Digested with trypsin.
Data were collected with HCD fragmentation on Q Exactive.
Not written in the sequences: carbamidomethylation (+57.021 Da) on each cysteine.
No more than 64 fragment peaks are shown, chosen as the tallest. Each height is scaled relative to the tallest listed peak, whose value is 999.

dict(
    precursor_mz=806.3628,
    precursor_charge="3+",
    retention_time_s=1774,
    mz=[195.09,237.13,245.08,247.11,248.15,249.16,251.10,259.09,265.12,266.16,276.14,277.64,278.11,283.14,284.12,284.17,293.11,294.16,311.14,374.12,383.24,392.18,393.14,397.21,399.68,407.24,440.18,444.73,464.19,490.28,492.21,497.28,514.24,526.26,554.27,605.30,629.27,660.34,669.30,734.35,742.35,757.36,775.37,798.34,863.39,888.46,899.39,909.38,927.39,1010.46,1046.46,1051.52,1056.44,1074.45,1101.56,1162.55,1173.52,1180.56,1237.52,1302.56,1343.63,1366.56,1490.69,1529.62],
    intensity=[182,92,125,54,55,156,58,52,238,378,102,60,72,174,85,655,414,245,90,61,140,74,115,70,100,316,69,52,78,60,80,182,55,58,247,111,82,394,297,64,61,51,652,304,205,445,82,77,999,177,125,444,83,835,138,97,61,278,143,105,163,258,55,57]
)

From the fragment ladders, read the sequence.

With m/z 806.3628 and charge 3+, the precursor has a neutral mass of 2416.067 Da.

y series (read from the C-terminus; start 19.018, water plus a proton):
y2 284.17: +265.15 = possibly H + K
y3 383.24: +99.07 = V
y4 497.28: +114.04 = N
y5 660.34: +163.06 = Y
y6 775.37: +115.03 = D
y7 888.46: +113.09 = L/I
y8 1051.52: +163.06 = Y
y9 1180.56: +129.04 = E
y10 1343.63: +163.07 = Y
y11 1490.69: +147.06 = F
Delta mass, final y ion to intact peptide (MH+): 926.38 = unidentified residues

The b ladder begins at 1.007 (a proton) and is read from the N-terminus:
b2 195.09: +194.08 = possibly G + H
b3 294.16: +99.07 = V
b4 407.24: +113.08 = L/I
b5 554.27: +147.03 = M(+15.99)
b6 669.30: +115.03 = D
b7 798.34: +129.04 = E
b8 927.39: +129.05 = E
b9 1074.45: +147.06 = F
b10 1237.52: +163.07 = Y
b11 1366.56: +129.04 = E
b12 1529.62: +163.06 = Y

That gives <194.08>VLM[+15.9949]DEEFYEYLDYNV<265.15>; these steps do not settle the rest. Each L may be isoleucine.

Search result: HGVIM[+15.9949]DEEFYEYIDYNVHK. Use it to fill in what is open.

The gap of 194.08 is HG, calculated 194.080.
The gap of 265.15 is HK, calculated 265.154.
Whole peptide: calculated 2416.068 Da, measured 2416.067.

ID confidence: 99%
Matched peaks: [(927.39, "b8"), (1074.45, "b9"), (284.17, "y2"), (775.37, "y6"), (888.46, "y7"), (1051.52, "y8"), (293.11, "internal-YE"), (660.34, "y5"), (266.16, "a3"), (407.24, "b4"), (798.34, "b7"), (669.30, "b6"), (1180.56, "y9"), (1366.56, "b11"), (554.27, "b5"), (294.16, "b3"), (265.12, "internal-YE-CO"), (863.39, "b8-CH4SO"), (195.09, "b2"), (497.28, "y4"), (1010.46, "b9-CH4SO"), (283.14, "internal-FY-CO"), (1343.63, "y10"), (1237.52, "b10"), (383.24, "y3"), (245.08, "internal-DE"), (1046.46, "a9"), (393.14, "internal-DYN"), (605.30, "b6-CH4SO"), (1302.56, "b11-CH4SO"), (276.14, "b3-H2O"), (399.68, "b7^2+"), (1162.55, "y9-H2O"), (237.13, "internal-VH"), (311.14, "internal-FY"), (1056.44, "b9-H2O"), (899.39, "a8"), (492.21, "internal-DYNV"), (464.19, "b8^2+"), (909.38, "b8-H2O"), (392.18, "internal-YID"), (278.11, "internal-YN"), (440.18, "internal-EFY"), (734.35, "b7-CH4SO"), (374.12, "internal-DEE"), (1173.52, "b10-CH4SO"), (277.64, "b5^2+"), (490.28, "b5-CH4SO"), (526.26, "y8^2+"), (1529.62, "b12"), (514.24, "internal-YNVH"), (1490.69, "y11"), (444.73, "y7^2+"), (259.09, "internal-EE"), (757.36, "y6-H2O")]